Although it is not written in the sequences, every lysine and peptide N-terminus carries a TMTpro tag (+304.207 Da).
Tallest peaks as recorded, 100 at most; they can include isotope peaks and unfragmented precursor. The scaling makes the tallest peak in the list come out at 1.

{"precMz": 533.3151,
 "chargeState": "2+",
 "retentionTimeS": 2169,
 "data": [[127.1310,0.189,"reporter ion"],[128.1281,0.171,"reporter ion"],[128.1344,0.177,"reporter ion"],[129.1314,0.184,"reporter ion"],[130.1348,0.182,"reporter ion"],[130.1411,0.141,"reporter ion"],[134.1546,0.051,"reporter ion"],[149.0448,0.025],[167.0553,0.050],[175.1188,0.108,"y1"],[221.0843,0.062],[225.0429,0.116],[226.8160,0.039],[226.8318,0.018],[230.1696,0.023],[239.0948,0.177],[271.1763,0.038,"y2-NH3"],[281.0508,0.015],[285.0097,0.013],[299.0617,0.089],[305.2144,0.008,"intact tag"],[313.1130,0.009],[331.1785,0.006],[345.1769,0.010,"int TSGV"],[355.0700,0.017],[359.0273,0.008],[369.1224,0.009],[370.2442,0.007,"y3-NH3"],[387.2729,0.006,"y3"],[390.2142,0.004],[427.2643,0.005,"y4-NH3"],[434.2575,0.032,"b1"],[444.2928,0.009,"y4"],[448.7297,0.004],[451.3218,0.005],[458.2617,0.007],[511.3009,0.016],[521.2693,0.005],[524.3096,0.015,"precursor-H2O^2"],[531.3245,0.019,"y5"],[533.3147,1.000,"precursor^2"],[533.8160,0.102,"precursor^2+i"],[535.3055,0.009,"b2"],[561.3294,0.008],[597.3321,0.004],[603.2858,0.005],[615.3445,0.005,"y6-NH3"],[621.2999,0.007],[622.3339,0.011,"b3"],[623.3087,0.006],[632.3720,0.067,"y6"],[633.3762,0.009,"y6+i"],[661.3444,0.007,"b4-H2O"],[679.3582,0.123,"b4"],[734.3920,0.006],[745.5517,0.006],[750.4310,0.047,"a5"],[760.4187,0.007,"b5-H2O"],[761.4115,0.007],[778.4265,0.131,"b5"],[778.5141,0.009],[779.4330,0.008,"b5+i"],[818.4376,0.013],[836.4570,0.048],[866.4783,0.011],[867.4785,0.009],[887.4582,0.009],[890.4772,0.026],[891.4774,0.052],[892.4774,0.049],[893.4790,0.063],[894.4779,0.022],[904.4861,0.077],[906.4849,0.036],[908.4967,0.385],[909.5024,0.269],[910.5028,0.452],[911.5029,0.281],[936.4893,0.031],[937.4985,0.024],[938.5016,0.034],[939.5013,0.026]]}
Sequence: ETSGVIR
How sure: 99%
Close rivals: n/a
Modified residues: only the fixed ones; Monoisotopic mass: 1064.6151 Da; Error: +0.5 ppm; Measured neutral mass: 1064.616 Da

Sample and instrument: The proteins had been digested by trypsin. Spectra were acquired on Orbitrap Fusion Lumos.